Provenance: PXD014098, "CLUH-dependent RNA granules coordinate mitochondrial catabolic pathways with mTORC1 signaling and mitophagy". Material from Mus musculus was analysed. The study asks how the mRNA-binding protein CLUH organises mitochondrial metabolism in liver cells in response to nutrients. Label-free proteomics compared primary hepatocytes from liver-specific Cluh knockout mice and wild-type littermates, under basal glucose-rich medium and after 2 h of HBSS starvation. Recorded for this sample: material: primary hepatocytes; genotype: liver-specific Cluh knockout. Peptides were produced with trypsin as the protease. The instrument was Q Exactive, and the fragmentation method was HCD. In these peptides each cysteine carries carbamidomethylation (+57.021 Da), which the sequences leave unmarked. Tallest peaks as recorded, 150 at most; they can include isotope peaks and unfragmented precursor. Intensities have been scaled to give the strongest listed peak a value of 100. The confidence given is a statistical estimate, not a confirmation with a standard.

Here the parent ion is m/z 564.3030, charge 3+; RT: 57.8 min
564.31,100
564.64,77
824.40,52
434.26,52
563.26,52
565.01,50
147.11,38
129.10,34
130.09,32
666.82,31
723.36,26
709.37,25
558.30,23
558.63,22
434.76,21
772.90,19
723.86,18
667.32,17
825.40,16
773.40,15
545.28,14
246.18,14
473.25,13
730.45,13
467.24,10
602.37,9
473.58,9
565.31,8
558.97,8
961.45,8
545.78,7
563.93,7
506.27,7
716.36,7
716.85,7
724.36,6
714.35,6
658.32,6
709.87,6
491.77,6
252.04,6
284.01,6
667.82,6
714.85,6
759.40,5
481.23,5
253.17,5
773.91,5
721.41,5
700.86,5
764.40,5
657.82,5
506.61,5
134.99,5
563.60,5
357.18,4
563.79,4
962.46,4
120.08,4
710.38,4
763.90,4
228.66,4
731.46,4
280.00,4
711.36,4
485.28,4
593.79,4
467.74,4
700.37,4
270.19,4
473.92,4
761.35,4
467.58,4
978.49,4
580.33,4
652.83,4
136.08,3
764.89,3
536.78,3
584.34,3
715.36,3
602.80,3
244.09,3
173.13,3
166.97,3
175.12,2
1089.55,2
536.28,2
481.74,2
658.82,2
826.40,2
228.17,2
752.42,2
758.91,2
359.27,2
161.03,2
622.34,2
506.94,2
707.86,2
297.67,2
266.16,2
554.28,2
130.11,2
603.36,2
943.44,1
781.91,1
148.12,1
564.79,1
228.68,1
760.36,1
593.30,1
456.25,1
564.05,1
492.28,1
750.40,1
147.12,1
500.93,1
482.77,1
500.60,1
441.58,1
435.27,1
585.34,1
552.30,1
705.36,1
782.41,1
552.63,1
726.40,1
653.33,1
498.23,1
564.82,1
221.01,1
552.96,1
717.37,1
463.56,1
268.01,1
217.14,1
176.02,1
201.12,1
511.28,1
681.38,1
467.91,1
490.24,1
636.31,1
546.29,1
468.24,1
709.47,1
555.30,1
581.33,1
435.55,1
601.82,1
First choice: LRYFEDHKNEIVK, secure
Mods: none; Molecular formula: C77H119N21O22; Monoisotopic mass: 1689.8839 Da; Precursor mass error: +2.0 ppm; Source protein: Ras GTPase-activating-like protein IQGAP2 (Iqgap2, Q3UQ44); Location: 744-756; Neutral mass: 1689.887 Da
What each peak is: 120.08 immonium F, 129.10 y1-H2O, 130.09 y1-NH3, 130.11 y1-H2O isotope, 136.08 immonium Y, 147.11 y1, 148.12 y1 isotope, 228.17 y2-H2O, 244.09 int(NE), 246.18 y2, 253.17 b2-NH3, 266.16 int(HK), 270.19 b2, 357.18 int(NEI), 359.27 y3, 434.26 y7++, 434.76 y7++ isotope, 456.25 int(NEIV), 481.23 b7++, 481.74 b7++ isotope, 482.77 y8-H2O++, 485.28 int(KNEI), 491.77 y8++, 492.28 y8++ isotope, 536.28 b8-H2O++, 545.28 b8++, 545.78 b8++ isotope, 558.30 prec-H2O+++, 558.63 prec-H2O+++ isotope, 558.97 prec-H2O+++ 2nd isotope, 564.31 prec+++, 564.64 prec+++ isotope, 580.33 b4, 581.33 b4 isotope, 584.34 y5-H2O, 585.34 y5-H2O isotope, 593.30 b9-H2O++, 593.79 b9-NH3++, 657.82 b10-H2O++, 658.32 b10-H2O++ isotope, 658.82 b10-H2O++ 2nd isotope, 666.82 b10++, 667.32 b10++ isotope, 667.82 b10++ 2nd isotope, 709.37 b5, 711.36 y11++, 714.35 b11-H2O++, 714.85 b11-H2O++ isotope, 715.36 b11-H2O++ 2nd isotope, 723.36 b11++, 723.86 b11++ isotope, 724.36 b11++ 2nd isotope, 730.45 y6, 763.90 b12-H2O++, 764.40 b12-H2O++ isotope, 772.90 b12++, 773.40 b12++ isotope, 824.40 b6, 825.40 b6 isotope, 826.40 b6 2nd isotope, 943.44 b7-H2O, 961.45 b7, 1089.55 b8